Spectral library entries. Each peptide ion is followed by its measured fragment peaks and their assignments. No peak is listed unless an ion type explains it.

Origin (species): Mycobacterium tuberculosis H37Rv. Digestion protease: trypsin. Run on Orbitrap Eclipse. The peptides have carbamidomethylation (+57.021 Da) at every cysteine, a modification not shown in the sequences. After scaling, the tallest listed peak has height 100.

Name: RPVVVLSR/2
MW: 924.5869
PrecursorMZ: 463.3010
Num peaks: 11
157.108 28 y1-18
158.092 31 y1-17
175.119 87 y1
245.124 21 y2-17
454.293 30 parent-18^2
454.789 100 parent-17^2
551.368 20 b5
573.373 18 y5
672.440 14 y6
751.484 14 b7
769.493 78 y7
Reliability: 99%

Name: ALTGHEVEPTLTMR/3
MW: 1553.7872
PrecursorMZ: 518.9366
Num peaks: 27
110.071 20 imm H
157.133 74 a2
175.119 21 y1
185.129 19 b2
296.136 21 int(TGH)
306.160 12 y2
359.701 36 y6^2
407.208 47 y3
425.179 26 int(TGHE)
480.254 10 b5
597.802 9 y10-18^2
606.807 12 y10^2
609.304 25 b6
621.340 53 y5
676.838 20 y12-18^2
685.845 19 y12^2
690.356 9 b7-18
700.384 27 y6-18
708.367 30 b7
718.394 100 y6
829.425 18 y7-18
837.416 60 b8
847.436 19 y7
928.488 15 y8-18
946.503 25 y8
1057.536 15 y9-18
1075.550 20 y9
Reliability: 99%

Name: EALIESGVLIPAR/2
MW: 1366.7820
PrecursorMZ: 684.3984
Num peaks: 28
157.133 6 int(AL-28)
173.092 13 a2
175.119 7 y1
183.076 10 b2-18
185.128 4 int(AL)
199.180 6 int(LI-28)
201.087 28 b2
227.175 4 int(LI)
243.134 6 int(IE)
296.161 9 b3-18
298.211 4 int(ALI)
314.171 33 b3
326.182 5 y3-17
343.209 45 y3
399.261 4 a4
409.244 8 b4-18
427.255 6 b4
456.294 13 y4
556.295 3 b5
569.378 20 y5
668.447 10 y6
725.468 27 y7
799.421 5 b8
812.500 62 y8
923.529 9 y9-18
941.541 100 y9
1054.626 35 y10
1167.705 6 y11
Reliability: 99%

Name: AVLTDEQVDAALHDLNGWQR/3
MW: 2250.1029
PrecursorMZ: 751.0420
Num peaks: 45
110.071 10 imm H
143.118 72 a2
159.091 7 imm W
171.112 38 b2
175.118 12 y1
187.144 19 int(LT-28)
197.128 9 int(LT-18)
200.139 8 int(QV-28)
215.139 14 int(LT)
217.081 9 int(TD)
228.133 7 int(QV)
245.077 7 int(DE)
258.108 8 int(EQ)
284.197 13 b3
303.178 6 y2
346.124 6 int(TDE)
373.137 10 int(DEQ)
385.244 7 b4
474.183 9 int(TDEQ)
513.251 14 y8^2
546.279 12 y4
569.791 6 y9^2
640.830 23 y11^2
660.323 18 y5
698.344 32 y12^2
747.877 26 y13^2
773.405 24 y6
802.904 7 y14-18^2
803.395 21 y14-17^2
811.908 19 y14^2
867.420 14 y15-18^2
876.428 33 y15^2
888.432 43 y7
925.428 11 y16-17^2
933.940 56 y16^2
975.460 7 y17-18^2
975.953 14 y17-17^2
984.465 100 y17^2
1025.491 66 y8
1032.003 11 y18-18^2
1041.006 48 y18^2
1138.575 30 y9
1209.609 25 y10
1280.653 17 y11
1395.673 24 y12
Reliability: 99%